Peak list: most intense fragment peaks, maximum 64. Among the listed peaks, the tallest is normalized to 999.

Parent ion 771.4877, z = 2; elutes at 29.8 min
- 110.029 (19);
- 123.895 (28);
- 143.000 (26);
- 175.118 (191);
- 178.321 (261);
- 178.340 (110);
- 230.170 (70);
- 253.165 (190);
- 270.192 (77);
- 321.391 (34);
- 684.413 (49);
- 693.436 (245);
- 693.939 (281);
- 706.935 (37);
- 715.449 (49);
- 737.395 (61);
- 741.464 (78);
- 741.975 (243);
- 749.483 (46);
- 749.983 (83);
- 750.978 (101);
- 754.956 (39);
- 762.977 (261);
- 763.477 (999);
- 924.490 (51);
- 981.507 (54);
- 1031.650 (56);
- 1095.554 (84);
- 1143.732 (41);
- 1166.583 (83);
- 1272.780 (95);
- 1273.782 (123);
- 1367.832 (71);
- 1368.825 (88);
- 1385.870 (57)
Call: IRELTAVVQK[TMT6plex]R
Est. probability: 75%
Could also be: none in contention
Measured neutral mass: 1540.961 Da
Peak annotations: 175.118 is y1, 230.170 is intact tag, 253.165 is b2-NH3, 270.192 is b2, 684.413 is b6, 762.977 is precursor-NH3^2, 1143.732 is y8, 1272.780 is y9, 1273.782 is y9+i, 1367.832 is b10, 1368.825 is b10+i

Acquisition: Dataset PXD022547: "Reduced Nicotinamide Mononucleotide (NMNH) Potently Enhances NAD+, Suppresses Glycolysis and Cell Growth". The sample analysed here came from Homo sapiens. Proteins were proteolysed with trypsin. The peptide ions were fragmented by HCD; the mass spectrometer was Orbitrap Fusion Lumos.